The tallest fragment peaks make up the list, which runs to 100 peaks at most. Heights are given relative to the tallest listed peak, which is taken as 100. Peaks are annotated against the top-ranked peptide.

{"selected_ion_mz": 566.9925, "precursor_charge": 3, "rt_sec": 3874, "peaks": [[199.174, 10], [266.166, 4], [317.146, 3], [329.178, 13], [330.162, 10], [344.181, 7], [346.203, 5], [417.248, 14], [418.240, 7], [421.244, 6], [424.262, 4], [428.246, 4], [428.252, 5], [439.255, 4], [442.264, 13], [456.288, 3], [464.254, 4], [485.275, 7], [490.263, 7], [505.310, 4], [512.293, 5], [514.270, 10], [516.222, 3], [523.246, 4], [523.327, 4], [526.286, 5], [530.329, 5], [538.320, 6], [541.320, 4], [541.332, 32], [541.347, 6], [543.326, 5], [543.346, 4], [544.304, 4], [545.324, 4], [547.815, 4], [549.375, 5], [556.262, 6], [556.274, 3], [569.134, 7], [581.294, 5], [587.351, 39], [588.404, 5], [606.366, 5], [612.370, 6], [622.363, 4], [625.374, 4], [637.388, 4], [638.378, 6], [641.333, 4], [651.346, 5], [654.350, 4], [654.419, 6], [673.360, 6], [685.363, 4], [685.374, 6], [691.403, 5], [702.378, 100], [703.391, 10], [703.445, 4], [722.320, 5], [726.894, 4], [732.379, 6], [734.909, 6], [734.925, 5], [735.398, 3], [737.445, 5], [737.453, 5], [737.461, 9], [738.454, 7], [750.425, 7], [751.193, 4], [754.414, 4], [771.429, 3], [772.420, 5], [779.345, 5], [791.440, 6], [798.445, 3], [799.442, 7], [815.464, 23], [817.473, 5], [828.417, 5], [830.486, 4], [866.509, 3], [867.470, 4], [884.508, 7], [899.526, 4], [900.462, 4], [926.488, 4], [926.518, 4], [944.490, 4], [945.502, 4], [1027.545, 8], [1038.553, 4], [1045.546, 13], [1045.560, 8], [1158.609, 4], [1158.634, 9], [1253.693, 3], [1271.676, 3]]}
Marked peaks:
| m/z | ion |
|---|---|
| 346.203 | y3 |
| 417.248 | y4 |
| 530.329 | y5 |
| 587.351 | y6 |
| 702.378 | y7 |
| 815.464 | y8 |
| 944.490 | y9 |
| 1045.546 | y10 |
| 1158.634 | y11 |
| 428.252 | b4 |
| 541.332 | b5 |
| 654.419 | b6 |
| 884.508 | b8 |
| 329.178 | y3-NH3 |
| 685.363 | y7-NH3 |
| 798.445 | y8-NH3 |
| 926.488 | y9-H2O |
| 1027.545 | y10-H2O |
| 514.270 | y10-H2O(2+) |
| 1253.693 | y12-H2O |
| 734.909 | y14-H2O(2+) |
| 735.398 | y14-NH3(2+) |
| 791.440 | y15-H2O(2+) |
| 523.327 | b5-H2O |
| 637.388 | b6-NH3 |
| 737.453 | b7-H2O |
| 866.509 | b8-H2O |
| 867.470 | b8-NH3 |
| 344.181 | int. LTE |
| 442.264 | int. ISQL |
Leading candidate: VISQLLTELDGLAQAK
Estimated confidence: secure
Elemental formula: C75H131N19O25
Mass error: -0.4 ppm
Share of listed intensity explained: 50%
Backbone bonds with an ion: 10 of 15
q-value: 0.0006
Taxon: Candidatus Lokiarchaeum
Order not fixed by the main ion series: V1-Q4, Q14-K16

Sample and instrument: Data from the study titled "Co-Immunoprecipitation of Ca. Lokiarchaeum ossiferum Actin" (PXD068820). Sample source (organism): Candidatus Lokiarchaeum ossiferum. Recorded for this sample: material: formaldehyde-crosslinked cell lysate; treatment: anti-Lokiactin antibody pull-down; extract: immunoprecipitation, on-bead digest. Enzyme: trypsin. MS instrument: timsTOF HT.